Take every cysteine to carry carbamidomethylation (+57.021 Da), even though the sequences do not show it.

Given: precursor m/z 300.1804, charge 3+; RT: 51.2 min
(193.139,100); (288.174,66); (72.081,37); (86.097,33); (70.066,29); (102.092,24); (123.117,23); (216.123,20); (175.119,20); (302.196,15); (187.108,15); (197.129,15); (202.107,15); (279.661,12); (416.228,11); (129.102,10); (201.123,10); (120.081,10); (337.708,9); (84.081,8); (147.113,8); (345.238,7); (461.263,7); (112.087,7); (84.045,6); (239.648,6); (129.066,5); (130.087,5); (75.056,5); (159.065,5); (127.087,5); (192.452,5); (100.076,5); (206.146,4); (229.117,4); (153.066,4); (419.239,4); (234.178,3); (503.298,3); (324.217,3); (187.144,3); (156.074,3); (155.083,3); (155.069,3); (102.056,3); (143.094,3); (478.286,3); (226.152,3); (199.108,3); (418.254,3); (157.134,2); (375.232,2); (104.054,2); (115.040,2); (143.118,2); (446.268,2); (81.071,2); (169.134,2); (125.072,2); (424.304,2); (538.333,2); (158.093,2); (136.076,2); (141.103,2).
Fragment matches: 175.119 = y1 +R, 419.239 = y3 +MI, 288.174 = y4²⁺ +R, 192.452 = y4³⁺, 337.708 = y5²⁺ +V, 158.093 = y1-NH3, 279.661 = y4-NH3²⁺, 84.045 = a1, 197.129 = a2, 72.081 = Imm-V, 86.097 = Imm-L/I, 104.054 = Imm-M, 112.087 = Imm-R-NH3
Call: [-17.0265]-QIVRMIR
Confidence: medium
Not ruled out: -

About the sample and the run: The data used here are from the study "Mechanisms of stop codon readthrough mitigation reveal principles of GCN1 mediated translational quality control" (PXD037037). Species listed for the study: Caenorhabditis elegans and Homo sapiens. Peptides were produced with trypsin as the protease. MS2 spectra: HCD, acquired on Q Exactive HF.